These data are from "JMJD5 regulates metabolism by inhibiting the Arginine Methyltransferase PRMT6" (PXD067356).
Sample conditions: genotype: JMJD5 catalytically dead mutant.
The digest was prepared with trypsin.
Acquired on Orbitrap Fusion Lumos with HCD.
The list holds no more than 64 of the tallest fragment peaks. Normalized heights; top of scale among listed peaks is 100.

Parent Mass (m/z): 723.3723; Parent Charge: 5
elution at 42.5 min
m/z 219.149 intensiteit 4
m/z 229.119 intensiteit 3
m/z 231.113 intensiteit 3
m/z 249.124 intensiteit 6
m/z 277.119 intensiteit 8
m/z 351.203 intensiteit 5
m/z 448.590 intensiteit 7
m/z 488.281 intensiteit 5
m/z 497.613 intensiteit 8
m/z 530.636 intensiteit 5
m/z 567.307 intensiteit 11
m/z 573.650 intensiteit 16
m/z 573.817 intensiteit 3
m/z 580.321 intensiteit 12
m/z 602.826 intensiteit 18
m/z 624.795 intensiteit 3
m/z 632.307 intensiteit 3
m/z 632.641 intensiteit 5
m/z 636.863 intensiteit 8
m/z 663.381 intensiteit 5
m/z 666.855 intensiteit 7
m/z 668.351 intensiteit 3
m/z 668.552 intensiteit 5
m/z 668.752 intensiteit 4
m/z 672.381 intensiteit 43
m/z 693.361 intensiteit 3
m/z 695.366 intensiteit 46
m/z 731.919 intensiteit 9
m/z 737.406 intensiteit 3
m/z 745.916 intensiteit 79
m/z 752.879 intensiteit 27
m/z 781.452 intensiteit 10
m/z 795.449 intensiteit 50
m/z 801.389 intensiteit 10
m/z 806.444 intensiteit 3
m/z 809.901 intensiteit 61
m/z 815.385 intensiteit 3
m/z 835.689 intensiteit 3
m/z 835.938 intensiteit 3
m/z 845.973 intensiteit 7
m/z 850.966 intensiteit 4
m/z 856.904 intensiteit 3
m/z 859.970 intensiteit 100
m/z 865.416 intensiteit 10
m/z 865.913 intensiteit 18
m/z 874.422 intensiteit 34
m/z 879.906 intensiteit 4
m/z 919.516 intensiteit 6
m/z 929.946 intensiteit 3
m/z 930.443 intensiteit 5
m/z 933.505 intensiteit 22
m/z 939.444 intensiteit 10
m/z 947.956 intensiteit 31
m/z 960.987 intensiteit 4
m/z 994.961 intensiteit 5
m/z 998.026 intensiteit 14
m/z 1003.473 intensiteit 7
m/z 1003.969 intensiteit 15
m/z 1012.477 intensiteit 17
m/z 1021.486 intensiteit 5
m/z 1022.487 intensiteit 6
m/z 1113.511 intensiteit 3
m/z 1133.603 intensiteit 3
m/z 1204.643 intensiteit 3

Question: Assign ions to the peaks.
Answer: b2 229.119, EF-CO internal 249.124, EF internal 277.119, y3 351.203, b12 3+ 448.590, b13 3+ 497.613, b14 3+ 530.636, y11 2+ 567.307, b15 3+ 573.650, b10 2+ 580.321, y12 2+ 602.826, y18 3+ 632.307, y18 3+ iso1 632.641, b11 2+ 636.863, y6 663.381, y13 2+ 666.855, b12 2+ 672.381, y14 2+ 695.366, b13-NH3 2+ 737.406, b13 2+ 745.916, y15 2+ 752.879, b14 2+ 795.449, y16-NH3 2+ 801.389, y16 2+ 809.901, b15-H2O 2+ 850.966, b15 2+ 859.970, y17-H2O 2+ 865.416, y17-NH3 2+ 865.913, y17 2+ 874.422, b16 2+ 933.505, y18-NH3 2+ 939.444, y18 2+ 947.956, b17 2+ 998.026, y19-H2O 2+ 1003.473, y19-NH3 2+ 1003.969, y19 2+ 1012.477, y11 1133.603, y12 1204.643

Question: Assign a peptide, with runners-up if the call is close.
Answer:
1. EVRLVPGRHDIAFVEFENDGQAGAARDALQGFK (secure, 98%)

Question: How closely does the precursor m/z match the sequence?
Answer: The m/z calculates to 723.3719, so the error is +0.5 ppm.

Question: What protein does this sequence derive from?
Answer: U2 small nuclear ribonucleoprotein B'' (SNRPB2, P08579, Homo sapiens), residues 179 to 211 (other genes whose proteins hold it: 1).

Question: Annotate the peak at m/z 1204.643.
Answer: The identity of the m/z 1204.643 peak is y12: the last 12 residues (AGAARDALQGFK), charge 1+.

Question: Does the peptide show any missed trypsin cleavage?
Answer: 3, after R3, R8 and R26.